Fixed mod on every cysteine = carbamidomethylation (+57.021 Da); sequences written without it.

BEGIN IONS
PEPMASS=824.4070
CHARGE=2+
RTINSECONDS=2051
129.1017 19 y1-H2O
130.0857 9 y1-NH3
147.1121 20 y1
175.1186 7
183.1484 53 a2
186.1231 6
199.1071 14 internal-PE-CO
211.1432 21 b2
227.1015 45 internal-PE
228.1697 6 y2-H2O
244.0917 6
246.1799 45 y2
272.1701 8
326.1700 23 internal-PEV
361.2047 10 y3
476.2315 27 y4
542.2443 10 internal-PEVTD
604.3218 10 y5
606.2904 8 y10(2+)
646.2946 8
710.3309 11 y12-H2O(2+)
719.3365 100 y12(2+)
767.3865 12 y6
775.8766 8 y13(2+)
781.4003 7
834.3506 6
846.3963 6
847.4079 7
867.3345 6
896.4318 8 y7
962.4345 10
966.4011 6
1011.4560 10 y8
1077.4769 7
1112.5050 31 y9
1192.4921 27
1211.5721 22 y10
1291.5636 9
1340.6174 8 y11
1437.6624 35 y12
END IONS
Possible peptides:
- PLPEVTDEYKN(deam)DVK, 99%
Modifications: deamidation on N11; Elemental formula: C73H114N16O27; Monoisotopic mass: 1646.8039 Da; Error: -2.7 ppm; Source protein: Lupus La protein (SSB, P05455); Protein positions: 96-109; Taxon: Homo sapiens; Measured neutral mass: 1646.799 Da; Order not shown by the fragments: none

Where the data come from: The sample under study is from Homo sapiens. Recorded for this sample: run type: fraction series; strain: HEK293; material: cells; dose: 1 mg peptide; fraction: 01. Enzyme used for proteolysis: trypsin. Peptide fragmentation: HCD.